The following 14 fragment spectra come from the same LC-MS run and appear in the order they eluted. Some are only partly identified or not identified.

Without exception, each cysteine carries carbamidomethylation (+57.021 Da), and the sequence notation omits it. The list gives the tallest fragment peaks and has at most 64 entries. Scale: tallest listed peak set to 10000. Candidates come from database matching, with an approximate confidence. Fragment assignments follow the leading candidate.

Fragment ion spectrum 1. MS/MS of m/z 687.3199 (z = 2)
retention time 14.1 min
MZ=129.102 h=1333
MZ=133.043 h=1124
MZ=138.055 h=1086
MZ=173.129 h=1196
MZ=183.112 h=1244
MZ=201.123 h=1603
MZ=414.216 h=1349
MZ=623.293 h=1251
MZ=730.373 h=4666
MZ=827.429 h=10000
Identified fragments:
730.373: y(7)
827.429: y(8) +P
414.216: y(8)++
201.123: b(2) +LS
129.102: y(1)-H2O
183.112: b(2)-H2O
173.129: a(2)
133.043: Imm-C(cam)
Hits: {"LSADCPPDQTAAK": "90%"}
Molecular formula: C56H92N16O22S; Precursor error: -2.9 ppm; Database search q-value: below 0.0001

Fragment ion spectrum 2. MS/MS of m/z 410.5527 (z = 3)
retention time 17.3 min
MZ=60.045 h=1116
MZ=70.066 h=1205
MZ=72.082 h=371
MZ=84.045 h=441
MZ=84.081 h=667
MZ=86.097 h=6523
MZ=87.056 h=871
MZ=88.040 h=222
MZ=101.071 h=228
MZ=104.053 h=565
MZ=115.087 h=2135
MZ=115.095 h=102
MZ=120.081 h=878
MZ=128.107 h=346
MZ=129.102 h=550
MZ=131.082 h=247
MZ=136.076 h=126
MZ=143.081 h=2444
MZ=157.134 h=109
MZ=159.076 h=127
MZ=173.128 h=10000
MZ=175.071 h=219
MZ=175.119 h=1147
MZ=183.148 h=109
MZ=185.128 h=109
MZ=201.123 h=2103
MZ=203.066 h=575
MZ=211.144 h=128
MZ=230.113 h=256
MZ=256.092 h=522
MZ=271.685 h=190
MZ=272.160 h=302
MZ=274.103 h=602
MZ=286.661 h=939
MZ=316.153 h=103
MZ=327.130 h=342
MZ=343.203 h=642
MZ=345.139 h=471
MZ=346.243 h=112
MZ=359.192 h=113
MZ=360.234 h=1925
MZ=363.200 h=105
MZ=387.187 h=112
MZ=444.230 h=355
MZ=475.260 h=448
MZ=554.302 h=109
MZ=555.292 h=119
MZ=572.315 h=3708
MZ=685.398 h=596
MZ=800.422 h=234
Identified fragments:
175.119: y(1) +R
360.234: y(3) +GK
475.260: y(4) +D
572.315: y(5) +P
286.661: y(5)++
685.398: y(6) +L
800.422: y(7) +D
444.230: y(8)++ +S
201.123: b(2) +SL
272.160: b(3) +A
554.302: y(5)-H2O
555.292: y(5)-NH3
60.045: a(1)
173.128: a(2)
115.087: int(AA-CO)
131.082: int(AS-CO)
143.081: int(AA)
157.134: int(LA-CO)
159.076: int(AS)
175.071: int(SD-CO)
183.148: int(LP-CO)
185.128: int(LA)
203.066: int(SD)
211.144: int(LP)
230.113: int(AAS)
256.092: int(ASD-H2O)
274.103: int(ASD)
345.139: int(AASD)
387.187: int(ASDL)
70.066: Imm-P
84.081: Imm-K-NH3
86.097: Imm-L/I
88.040: Imm-D
Hits: {"SLAASDLPDGKR": "99%"}
Molecular formula: C51H88N16O19; Precursor error: -4.0 ppm; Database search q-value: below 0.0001

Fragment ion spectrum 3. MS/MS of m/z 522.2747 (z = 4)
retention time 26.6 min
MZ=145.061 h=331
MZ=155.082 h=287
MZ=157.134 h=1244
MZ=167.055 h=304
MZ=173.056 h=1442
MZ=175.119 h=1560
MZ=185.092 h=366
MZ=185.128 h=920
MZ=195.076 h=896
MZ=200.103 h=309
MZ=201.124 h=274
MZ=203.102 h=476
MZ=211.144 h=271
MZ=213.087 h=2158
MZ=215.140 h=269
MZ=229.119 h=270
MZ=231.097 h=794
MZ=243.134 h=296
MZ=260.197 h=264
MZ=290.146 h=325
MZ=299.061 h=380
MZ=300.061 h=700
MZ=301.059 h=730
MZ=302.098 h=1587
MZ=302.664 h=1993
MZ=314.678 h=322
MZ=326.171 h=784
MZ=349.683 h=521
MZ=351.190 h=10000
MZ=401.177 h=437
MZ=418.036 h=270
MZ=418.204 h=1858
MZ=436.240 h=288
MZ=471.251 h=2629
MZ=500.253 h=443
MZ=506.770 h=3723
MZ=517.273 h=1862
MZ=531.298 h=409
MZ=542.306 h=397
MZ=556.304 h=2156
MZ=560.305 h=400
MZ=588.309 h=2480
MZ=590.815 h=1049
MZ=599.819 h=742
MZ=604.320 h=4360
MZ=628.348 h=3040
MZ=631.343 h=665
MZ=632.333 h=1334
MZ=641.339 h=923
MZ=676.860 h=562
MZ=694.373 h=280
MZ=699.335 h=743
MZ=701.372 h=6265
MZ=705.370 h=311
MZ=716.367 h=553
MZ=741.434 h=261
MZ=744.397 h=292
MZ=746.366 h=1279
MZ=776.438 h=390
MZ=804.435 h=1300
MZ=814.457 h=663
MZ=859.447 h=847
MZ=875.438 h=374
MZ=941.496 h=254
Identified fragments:
175.119: y(1) +R
290.146: y(2) +D
418.204: y(3) +Q
517.273: y(4) +V
588.309: y(5) +A
716.367: y(6) +Q
705.370: b(7)
804.435: b(8) +V
941.496: b(9) +H
471.251: b(9)++
506.770: b(10)++ +A
556.304: b(11)++ +V
599.819: b(12)++ +S
401.177: y(3)-NH3
699.335: y(6)-NH3
349.683: y(6)-H2O++
590.815: b(12)-H2O++
641.339: b(13)-H2O++
676.860: b(14)-H2O++
776.438: a(8)
Hits: {"RGVSTGFVHAVSTAQAVQDR": "99%"}
Molecular formula: C88H144N30O29; Precursor error: -0.9 ppm; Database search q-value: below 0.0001

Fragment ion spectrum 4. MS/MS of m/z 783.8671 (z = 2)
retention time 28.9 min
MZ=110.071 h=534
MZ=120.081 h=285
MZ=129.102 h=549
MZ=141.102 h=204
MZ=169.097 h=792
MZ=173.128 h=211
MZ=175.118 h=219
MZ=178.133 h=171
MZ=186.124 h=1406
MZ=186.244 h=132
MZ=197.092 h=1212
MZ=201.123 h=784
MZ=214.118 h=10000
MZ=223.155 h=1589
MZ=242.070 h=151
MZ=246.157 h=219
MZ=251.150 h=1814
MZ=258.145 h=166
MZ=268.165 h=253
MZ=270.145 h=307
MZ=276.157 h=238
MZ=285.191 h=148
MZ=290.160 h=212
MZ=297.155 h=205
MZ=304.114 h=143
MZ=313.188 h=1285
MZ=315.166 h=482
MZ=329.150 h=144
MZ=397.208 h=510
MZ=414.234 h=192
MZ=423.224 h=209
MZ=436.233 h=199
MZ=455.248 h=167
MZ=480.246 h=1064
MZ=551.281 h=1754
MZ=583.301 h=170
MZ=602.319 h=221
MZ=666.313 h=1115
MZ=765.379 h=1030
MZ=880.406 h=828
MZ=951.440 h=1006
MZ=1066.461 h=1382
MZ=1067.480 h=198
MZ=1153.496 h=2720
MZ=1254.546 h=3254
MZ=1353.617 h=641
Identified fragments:
276.157: y(2) +EK
423.224: y(3) +F
480.246: y(4) +G
551.281: y(5) +A
666.313: y(6) +D
765.379: y(7) +V
880.406: y(8) +D
951.440: y(9) +A
1066.461: y(10) +D
1153.496: y(11) +S
1254.546: y(12) +T
1353.617: y(13) +V
214.118: b(2) +VN
313.188: b(3) +V
414.234: b(4) +T
129.102: y(1)-H2O
258.145: y(2)-H2O
197.092: b(2)-NH3
397.208: b(4)-NH3
186.124: a(2)
285.191: a(3)
173.128: int(VT-CO)
201.123: int(VT)
297.155: int(NVT-H2O)
304.114: int(TSD)
315.166: int(NVT)
120.081: Imm-F
Hits: {"VNVTSDADVDAGFEK": "99%"}
Molecular formula: C66H103N17O27; Precursor error: -0.8 ppm; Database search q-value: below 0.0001

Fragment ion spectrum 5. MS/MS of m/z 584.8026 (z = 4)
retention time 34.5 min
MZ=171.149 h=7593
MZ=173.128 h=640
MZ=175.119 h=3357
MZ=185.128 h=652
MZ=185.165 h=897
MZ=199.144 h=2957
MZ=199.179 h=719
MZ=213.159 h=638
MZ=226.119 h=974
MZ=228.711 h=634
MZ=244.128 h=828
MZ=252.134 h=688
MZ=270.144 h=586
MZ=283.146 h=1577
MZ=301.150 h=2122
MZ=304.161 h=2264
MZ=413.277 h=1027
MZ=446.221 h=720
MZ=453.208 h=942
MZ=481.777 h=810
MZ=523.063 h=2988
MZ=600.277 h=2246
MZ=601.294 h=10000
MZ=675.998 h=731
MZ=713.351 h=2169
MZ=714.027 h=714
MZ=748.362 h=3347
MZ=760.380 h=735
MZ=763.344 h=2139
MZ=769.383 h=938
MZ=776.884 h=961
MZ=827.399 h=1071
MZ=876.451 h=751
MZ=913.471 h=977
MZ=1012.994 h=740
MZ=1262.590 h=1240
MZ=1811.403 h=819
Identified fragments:
175.119: y(1) +R
304.161: y(2) +E
601.294: y(5) +PAE
301.150: y(5)++
748.362: y(6) +F
876.451: y(7) +K
1012.994: y(18)++
713.351: y(19)+++ +L
199.144: b(2) +VV
171.149: a(2)
185.128: int(LA)
185.165: int(VL-CO)
213.159: int(VL)
244.128: int(DK)
Hits: {"VVLATDDRGALYADKFPAEER": "90%"}
Molecular formula: C103H162N28O34; Precursor error: +0.2 ppm; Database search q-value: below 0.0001

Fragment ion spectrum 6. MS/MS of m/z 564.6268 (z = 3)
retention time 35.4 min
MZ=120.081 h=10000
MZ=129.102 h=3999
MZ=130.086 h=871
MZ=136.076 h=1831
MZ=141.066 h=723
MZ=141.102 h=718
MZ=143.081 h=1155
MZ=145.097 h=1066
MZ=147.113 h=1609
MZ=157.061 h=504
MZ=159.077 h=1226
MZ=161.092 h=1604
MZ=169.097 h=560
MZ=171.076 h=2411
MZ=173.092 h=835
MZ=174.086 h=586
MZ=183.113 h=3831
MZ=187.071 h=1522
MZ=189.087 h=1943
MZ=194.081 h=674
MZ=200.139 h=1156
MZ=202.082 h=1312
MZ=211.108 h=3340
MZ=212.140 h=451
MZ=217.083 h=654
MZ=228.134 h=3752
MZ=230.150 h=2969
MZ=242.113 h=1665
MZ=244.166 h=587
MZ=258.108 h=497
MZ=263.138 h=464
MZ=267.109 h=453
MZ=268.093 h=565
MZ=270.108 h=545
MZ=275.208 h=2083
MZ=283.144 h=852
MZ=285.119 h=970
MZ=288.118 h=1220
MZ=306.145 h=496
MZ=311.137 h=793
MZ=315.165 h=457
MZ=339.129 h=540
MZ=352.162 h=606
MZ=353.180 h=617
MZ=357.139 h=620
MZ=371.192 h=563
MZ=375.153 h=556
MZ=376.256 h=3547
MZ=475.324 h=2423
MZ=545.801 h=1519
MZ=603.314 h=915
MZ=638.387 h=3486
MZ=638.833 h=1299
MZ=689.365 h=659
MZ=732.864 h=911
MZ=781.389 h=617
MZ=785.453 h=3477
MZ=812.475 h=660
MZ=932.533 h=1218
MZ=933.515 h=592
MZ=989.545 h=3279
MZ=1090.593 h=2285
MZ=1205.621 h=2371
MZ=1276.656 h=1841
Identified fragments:
147.113: y(1) +K
275.208: y(2) +K
376.256: y(3) +T
475.324: y(4) +V
638.387: y(5) +Y
785.453: y(6) +F
932.533: y(7) +F
989.545: y(8) +G
1090.593: y(9) +T
545.801: y(9)++
1205.621: y(10) +D
603.314: y(10)++
1276.656: y(11) +A
638.833: y(11)++
228.134: b(2) +LN
315.165: b(3) +S
129.102: y(1)-H2O
130.086: y(1)-NH3
211.108: b(2)-NH3
200.139: a(2)
141.066: int(TG-H2O)
145.097: int(TA-CO)
159.077: int(TG)
161.092: int(ST-CO)
171.076: int(ST-H2O)
173.092: int(TA)
174.086: int(NS-CO)
187.071: int(AD)
189.087: int(ST)
202.082: int(NS)
212.140: int(TK-H2O)
217.083: int(DT)
230.150: int(TK)
263.138: int(YV)
270.108: int(TAD-H2O)
283.144: int(FY-CO)
288.118: int(TAD)
306.145: int(TGF)
311.137: int(FY)
375.153: int(STAD)
120.081: Imm-F
136.076: Imm-Y
Hits: {"LNSTADTGFFYVTKK": "99%"}
Molecular formula: C78H118N18O24; Precursor error: +1.1 ppm; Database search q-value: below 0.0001

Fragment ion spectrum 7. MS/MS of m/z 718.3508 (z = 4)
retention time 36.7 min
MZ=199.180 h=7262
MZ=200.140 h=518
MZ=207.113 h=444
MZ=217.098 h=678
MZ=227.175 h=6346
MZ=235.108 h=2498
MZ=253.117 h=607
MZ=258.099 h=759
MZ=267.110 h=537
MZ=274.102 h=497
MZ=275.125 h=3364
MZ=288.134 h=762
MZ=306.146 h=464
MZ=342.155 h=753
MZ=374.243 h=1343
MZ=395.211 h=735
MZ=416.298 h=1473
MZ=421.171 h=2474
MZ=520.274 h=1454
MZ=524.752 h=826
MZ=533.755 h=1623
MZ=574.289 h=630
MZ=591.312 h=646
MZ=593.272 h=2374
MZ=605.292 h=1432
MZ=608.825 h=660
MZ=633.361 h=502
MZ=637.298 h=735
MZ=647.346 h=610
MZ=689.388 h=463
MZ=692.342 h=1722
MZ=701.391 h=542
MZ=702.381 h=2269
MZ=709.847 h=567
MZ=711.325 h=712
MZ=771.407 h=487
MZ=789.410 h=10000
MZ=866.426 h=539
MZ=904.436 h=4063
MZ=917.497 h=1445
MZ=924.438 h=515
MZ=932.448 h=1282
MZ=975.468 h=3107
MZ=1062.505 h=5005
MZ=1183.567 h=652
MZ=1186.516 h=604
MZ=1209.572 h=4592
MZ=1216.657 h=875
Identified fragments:
593.272: y(5)
692.342: y(6) +V
924.438: y(8) +TM
1186.516: y(10) +FD
932.448: y(16)++
275.125: b(2) +HH
711.325: b(6)
637.298: b(11)++
288.134: y(5)-H2O++
Hits: {"HHHEVAPAQHELGLKFDTMVTMADR": "90%"}
Molecular formula: C124H192N38O37S2; Precursor error: -0.4 ppm; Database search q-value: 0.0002

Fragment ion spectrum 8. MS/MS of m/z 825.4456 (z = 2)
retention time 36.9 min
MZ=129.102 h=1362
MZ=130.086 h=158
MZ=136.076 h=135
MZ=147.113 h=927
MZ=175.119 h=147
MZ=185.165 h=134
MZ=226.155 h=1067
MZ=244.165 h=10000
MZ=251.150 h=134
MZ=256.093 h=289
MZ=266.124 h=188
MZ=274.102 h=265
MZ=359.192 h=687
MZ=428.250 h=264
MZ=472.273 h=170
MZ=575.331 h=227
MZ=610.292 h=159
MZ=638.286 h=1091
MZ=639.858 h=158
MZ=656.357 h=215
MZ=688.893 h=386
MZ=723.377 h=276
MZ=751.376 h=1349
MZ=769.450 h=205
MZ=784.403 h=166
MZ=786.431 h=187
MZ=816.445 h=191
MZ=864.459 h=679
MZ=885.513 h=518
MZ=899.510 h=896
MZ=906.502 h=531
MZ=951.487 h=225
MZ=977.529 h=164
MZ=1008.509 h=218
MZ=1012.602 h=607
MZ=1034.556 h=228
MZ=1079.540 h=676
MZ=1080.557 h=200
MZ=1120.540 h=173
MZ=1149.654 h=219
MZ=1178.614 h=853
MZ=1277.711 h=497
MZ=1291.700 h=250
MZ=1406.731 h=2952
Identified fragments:
147.113: y(1) +K
244.165: y(2) +P
359.192: y(3) +D
472.273: y(4) +I
786.431: y(8)
899.510: y(9) +L
1012.602: y(10) +I
1149.654: y(11) +H
575.331: y(11)++
1277.711: y(13) +GA
688.893: y(14)++ +V
274.102: b(3) +GSE
638.286: b(7)
751.376: b(8) +I
864.459: b(9) +L
951.487: b(10) +S
1008.509: b(11) +G
1079.540: b(12) +A
1178.614: b(13) +V
1291.700: b(14) +I
1406.731: b(15) +D
129.102: y(1)-H2O
130.086: y(1)-NH3
226.155: y(2)-H2O
256.093: b(3)-H2O
610.292: a(7)
723.377: a(8)
816.445: precursor-H2O++
251.150: int(HI)
266.124: int(GAH)
Hits: {"GSEVGAHILSGAVIDPK": "99%"}
Molecular formula: C72H120N20O24; Precursor error: -1.1 ppm; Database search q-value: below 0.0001

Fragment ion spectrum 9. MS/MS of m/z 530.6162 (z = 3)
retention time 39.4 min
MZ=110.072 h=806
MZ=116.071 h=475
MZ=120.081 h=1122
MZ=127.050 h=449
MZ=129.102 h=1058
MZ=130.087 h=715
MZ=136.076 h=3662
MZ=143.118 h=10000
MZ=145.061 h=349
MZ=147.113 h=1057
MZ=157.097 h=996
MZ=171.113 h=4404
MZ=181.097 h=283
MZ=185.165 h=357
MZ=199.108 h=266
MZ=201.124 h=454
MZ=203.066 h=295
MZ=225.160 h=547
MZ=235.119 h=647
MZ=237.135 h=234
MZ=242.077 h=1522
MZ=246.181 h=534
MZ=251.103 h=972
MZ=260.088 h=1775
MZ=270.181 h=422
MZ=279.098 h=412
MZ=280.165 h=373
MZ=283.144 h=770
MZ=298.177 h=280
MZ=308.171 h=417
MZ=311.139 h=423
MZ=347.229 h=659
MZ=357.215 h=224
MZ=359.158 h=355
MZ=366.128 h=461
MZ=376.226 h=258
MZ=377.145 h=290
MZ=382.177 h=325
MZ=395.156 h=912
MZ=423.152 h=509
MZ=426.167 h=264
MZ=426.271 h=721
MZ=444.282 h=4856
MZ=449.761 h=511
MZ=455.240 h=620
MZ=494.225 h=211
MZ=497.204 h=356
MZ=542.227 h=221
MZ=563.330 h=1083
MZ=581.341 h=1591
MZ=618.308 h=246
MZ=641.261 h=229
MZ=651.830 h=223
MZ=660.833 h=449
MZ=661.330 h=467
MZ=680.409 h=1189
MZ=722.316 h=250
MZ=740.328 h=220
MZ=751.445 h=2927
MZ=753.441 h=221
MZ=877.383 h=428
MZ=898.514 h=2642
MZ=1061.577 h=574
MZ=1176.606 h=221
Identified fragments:
147.113: y(1) +K
246.181: y(2) +V
347.229: y(3) +T
444.282: y(4) +P
581.341: y(5) +H
680.409: y(6) +V
751.445: y(7) +A
376.226: y(7)++
898.514: y(8) +F
449.761: y(8)++
1061.577: y(9) +Y
1176.606: y(10) +D
660.833: y(12)++ +GS
171.113: b(2) +GL
270.181: b(3) +V
129.102: y(1)-H2O
130.087: y(1)-NH3
426.271: y(4)-H2O
563.330: y(5)-H2O
651.830: y(12)-H2O++
143.118: a(2)
127.050: int(GS-H2O)
145.061: int(GS)
157.097: int(VG)
181.097: int(PT-H2O)
199.108: int(PT)
201.124: int(TV)
203.066: int(SD)
235.119: int(HP)
237.135: int(VH)
242.077: int(GSD-H2O)
251.103: int(DY-CO)
260.088: int(GSD)
279.098: int(DY)
280.165: int(PTV-H2O)
283.144: int(YF-CO)
298.177: int(PTV)
308.171: int(AVH)
311.139: int(YF)
357.215: int(LVGS)
359.158: int(VGSD)
366.128: int(SDY)
382.177: int(YFA)
423.152: int(GSDY)
426.167: int(DYF)
455.240: int(FAVH)
497.204: int(DYFA)
110.072: Imm-H
120.081: Imm-F
136.076: Imm-Y
661.330: y(12)++ M+1
Hits: {"GLVGSDYFAVHPTVK": "99%"}
Molecular formula: C74H112N18O21; Precursor error: +1.1 ppm; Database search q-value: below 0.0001

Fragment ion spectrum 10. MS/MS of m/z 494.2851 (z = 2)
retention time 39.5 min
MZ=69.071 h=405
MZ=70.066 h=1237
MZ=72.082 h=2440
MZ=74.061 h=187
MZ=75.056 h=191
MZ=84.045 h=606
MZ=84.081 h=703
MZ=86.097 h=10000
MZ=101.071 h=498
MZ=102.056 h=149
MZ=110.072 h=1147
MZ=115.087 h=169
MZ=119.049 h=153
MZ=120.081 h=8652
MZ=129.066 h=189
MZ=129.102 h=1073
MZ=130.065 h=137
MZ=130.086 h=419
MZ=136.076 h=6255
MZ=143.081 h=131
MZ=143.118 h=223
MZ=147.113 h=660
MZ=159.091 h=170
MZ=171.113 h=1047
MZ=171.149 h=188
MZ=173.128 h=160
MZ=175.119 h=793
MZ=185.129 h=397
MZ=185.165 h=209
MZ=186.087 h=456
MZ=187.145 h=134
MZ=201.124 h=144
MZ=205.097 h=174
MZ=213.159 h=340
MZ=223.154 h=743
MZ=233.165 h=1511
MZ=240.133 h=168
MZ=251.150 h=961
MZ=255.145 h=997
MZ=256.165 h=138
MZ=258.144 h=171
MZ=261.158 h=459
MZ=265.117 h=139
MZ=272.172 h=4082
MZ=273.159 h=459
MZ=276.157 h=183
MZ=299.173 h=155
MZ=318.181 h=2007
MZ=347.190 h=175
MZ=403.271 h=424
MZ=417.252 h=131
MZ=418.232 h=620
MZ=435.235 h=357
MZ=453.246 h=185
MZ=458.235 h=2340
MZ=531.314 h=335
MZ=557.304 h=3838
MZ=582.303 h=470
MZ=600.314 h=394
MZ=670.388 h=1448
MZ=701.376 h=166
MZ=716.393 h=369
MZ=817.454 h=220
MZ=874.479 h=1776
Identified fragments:
175.119: y(1) +R
272.172: y(2) +P
458.235: y(4) +GE
557.304: y(5) +V
670.388: y(6) +I
817.454: y(7) +F
874.479: y(8) +G
171.113: b(2) +IG
318.181: b(3) +F
716.393: b(7)
255.145: y(2)-NH3
143.118: a(2)
185.165: int(IV-CO)
205.097: int(GF)
213.159: int(IV)
233.165: int(FI-CO)
261.158: int(FI)
417.252: int(GFIV)
70.066: Imm-P
72.082: Imm-V
84.045: Imm-E-H2O
86.097: Imm-L/I
102.056: Imm-E
120.081: Imm-F
Hits: {"IGFIVGEPR": "99%"}
Molecular formula: C46H74N12O12; Precursor error: +0.7 ppm; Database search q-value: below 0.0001

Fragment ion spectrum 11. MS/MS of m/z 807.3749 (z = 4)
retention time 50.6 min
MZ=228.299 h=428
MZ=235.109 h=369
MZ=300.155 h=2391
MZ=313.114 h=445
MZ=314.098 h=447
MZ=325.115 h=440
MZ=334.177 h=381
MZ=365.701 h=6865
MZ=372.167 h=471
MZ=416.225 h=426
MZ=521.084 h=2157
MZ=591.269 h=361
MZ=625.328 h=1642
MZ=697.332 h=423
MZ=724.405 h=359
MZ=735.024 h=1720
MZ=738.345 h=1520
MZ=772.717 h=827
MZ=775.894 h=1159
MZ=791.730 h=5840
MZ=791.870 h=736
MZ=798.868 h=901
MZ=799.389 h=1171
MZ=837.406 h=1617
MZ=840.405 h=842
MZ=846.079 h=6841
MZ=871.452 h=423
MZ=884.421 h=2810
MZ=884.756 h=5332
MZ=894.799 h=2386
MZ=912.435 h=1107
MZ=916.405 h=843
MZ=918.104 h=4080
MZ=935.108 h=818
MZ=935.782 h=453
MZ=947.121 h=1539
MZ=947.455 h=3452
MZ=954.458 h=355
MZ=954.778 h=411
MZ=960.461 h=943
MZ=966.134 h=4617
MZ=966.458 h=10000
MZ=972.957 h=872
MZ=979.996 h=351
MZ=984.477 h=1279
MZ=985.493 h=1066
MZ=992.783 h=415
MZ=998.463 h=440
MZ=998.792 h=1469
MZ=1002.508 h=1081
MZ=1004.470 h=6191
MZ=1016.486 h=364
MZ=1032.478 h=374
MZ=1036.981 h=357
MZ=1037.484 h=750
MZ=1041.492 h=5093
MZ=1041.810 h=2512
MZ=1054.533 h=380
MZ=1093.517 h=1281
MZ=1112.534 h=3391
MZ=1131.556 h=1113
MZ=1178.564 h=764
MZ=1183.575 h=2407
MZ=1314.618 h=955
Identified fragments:
416.225: y(4)
365.701: y(7)++ +GRT
697.332: y(17)+++
735.024: y(18)+++ +L
772.717: y(19)+++ +I
791.730: y(20)+++ +G
846.079: y(21)+++ +Y
884.421: y(22)+++ +D
918.104: y(23)+++ +T
947.121: y(24)+++ +S
966.134: y(25)+++ +G
1004.470: y(26)+++ +D
916.405: y(15)-NH3++
972.957: y(16)-NH3++
1036.981: y(17)-NH3++
1093.517: y(18)-NH3++
1178.564: y(20)-NH3++
313.114: b(3)-H2O
314.098: b(3)-NH3
334.177: int(YGI)
884.756: y(22)+++ M+1
947.455: y(24)+++ M+1
1037.484: y(17)-NH3++ M+1
Hits: {"NTDGSTDYGILQINSRWWCNDGRTPGSR": "90%"}
Molecular formula: C135H204N44O47S; Precursor error: +1.8 ppm; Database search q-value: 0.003

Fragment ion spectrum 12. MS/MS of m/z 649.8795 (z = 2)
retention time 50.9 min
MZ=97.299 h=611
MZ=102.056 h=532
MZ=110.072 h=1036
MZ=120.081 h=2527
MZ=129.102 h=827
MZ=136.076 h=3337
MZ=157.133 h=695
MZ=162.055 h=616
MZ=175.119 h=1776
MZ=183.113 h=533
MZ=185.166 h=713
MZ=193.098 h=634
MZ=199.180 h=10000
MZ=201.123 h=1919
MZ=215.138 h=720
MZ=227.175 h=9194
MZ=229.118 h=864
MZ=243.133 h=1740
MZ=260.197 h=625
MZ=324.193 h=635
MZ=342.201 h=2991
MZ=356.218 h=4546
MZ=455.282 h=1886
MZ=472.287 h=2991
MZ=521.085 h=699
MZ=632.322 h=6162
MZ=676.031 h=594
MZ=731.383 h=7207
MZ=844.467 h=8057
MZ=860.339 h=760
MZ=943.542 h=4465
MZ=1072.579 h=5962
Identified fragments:
175.119: y(1) +R
472.287: y(4) +PVT
632.322: y(5) +C
731.383: y(6) +V
844.467: y(7) +L
943.542: y(8) +V
1072.579: y(9) +E
227.175: b(2) +LL
356.218: b(3) +E
455.282: b(4) +V
199.180: a(2)
183.113: int(VT-H2O)
201.123: int(VT)
215.138: int(LE-CO)
229.118: int(EV)
243.133: int(LE)
324.193: int(LEV-H2O)
342.201: int(LEV)
102.056: Imm-E
Hits: {"LLEVLVCPVTR": "99%"}
Molecular formula: C58H103N15O16S; Precursor error: +1.3 ppm; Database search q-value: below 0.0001

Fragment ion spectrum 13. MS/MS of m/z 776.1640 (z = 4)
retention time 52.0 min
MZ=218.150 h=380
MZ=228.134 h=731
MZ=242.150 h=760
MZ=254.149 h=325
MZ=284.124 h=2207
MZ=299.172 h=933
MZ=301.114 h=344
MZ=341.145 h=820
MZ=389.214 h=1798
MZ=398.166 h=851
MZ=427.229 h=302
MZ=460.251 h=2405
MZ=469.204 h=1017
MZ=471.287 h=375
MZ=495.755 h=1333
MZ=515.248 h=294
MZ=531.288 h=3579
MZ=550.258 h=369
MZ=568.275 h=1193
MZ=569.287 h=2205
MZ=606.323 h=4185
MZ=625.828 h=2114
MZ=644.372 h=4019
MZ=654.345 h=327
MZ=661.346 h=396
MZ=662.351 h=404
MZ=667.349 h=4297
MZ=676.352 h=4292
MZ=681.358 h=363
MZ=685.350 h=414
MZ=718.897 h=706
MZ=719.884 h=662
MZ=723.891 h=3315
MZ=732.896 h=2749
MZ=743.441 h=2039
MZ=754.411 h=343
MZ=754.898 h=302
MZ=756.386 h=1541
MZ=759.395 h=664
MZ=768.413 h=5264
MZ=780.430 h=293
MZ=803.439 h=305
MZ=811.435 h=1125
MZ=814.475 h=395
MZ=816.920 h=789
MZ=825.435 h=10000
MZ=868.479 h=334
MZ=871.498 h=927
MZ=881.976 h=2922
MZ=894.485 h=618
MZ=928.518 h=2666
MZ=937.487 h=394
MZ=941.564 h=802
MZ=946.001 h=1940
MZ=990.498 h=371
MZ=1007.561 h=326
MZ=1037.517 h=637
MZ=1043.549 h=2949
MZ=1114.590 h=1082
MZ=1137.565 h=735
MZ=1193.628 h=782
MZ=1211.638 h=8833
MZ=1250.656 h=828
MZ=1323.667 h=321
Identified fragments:
218.150: y(2) +AK
389.214: y(4) +GN
460.251: y(5) +A
531.288: y(6) +A
644.372: y(7) +I
743.441: y(8) +V
814.475: y(9) +A
871.498: y(10) +G
928.518: y(11) +G
1043.549: y(12) +D
1114.590: y(13) +A
1211.638: y(14) +P
606.323: y(14)++
515.248: b(5)
685.350: b(7) +GL
756.386: b(8) +A
427.229: b(9)++ +P
990.498: b(10) +H
495.755: b(10)++
1137.565: b(11) +F
569.287: b(11)++
1250.656: b(12) +I
625.828: b(12)++
676.352: b(13)++ +T
732.896: b(14)++ +I
768.413: b(15)++ +A
825.435: b(16)++ +N
881.976: b(17)++ +I
946.001: b(18)++ +Q
1193.628: y(14)-H2O
661.346: y(15)-H2O++
723.891: b(14)-H2O++
816.920: b(16)-NH3++
937.487: b(18)-NH3++
228.134: int(NI)
242.150: int(IQ)
284.124: int(PAD)
299.172: int(IAN)
301.114: int(ADGG)
341.145: int(PADG)
398.166: int(PADGG)
469.204: int(PADGGA)
Hits: {"KAGEEGLAPHFITIANIQPADGGAVIAAGNAK": "99%"}
Molecular formula: C137H221N39O43; Precursor error: -1.2 ppm; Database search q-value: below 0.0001

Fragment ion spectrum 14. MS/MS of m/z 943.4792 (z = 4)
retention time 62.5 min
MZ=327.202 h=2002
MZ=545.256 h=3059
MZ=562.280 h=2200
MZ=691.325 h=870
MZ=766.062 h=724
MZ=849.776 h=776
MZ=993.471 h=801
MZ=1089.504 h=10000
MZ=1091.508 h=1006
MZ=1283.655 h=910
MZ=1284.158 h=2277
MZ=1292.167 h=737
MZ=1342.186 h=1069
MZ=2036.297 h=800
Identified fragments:
562.280: y(6)
691.325: y(7) +E
1089.504: y(11)
545.256: y(11)++
327.202: b(3) +LNV
1292.167: b(24)++
1283.655: b(24)-NH3++
1284.158: b(24)-NH3++ M+1
Hits: {"LNVLAAVMGKPYHVIFHEFQGGSSVPSDVEGSGDVK": "60%"}

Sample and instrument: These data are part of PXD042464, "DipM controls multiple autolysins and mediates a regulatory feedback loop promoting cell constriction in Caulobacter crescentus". The sample was prepared from Caulobacter vibrioides. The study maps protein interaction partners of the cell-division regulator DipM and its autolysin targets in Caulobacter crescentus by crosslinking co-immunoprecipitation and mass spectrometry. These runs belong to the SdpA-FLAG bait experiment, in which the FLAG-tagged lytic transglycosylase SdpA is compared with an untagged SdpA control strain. Experimental condition: strain: NA1000 derivative; material: cells; extract: anti-FLAG co-immunoprecipitation after formaldehyde crosslinking. Digestion: trypsin. Setup: Q Exactive Plus, HCD.